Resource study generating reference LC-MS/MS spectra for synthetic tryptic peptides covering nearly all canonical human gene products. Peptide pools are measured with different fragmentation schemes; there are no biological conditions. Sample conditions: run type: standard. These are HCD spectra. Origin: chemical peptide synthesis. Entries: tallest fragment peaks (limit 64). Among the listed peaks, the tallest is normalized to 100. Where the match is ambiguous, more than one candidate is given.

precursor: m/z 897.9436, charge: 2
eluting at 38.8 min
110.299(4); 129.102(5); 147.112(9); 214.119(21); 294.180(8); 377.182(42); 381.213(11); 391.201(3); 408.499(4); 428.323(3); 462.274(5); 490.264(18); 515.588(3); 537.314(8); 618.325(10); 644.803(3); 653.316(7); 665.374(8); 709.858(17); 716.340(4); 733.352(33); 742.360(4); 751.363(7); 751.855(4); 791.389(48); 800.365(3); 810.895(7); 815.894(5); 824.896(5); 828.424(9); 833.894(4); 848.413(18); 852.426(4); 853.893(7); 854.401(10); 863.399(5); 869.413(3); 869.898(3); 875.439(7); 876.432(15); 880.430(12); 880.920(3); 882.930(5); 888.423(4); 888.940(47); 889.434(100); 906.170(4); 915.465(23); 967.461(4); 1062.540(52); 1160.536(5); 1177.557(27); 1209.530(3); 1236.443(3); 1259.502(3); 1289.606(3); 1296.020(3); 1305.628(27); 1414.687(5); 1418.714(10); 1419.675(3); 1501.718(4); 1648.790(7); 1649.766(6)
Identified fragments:
129.102 y1-H2O+
147.112 y1+
214.119 b2+
294.180 y2+
377.182 b3+
381.213 y3+
391.201 internal-NYL
462.274 a4+
490.264 b4+
537.314 y4+
618.325 b5+
644.803 y10-NH3++
653.316 y10++
665.374 y5+
709.858 y11++
733.352 b6+
742.360 b12-H2O++
751.363 b12++
791.389 y12++
815.894 b13-H2O++
824.896 b13++
828.424 y6+
848.413 y13++
852.426 a7+
863.399 b7-NH3+
880.430 b7+
888.940 p-H2O++
889.434 p-NH3++
915.465 y7+
967.461 b8+
1062.540 y8+
1160.536 y9-NH3+
1177.557 y9+
1305.628 y10+
1414.687 b11+
1418.714 y11+
1501.718 b12+
1648.790 b13+
First choice: VNYLQDFSYQRSFK
Estimated probability: 99%
Formula: C83H119N21O24
Backbone bonds with an ion: 13 of 13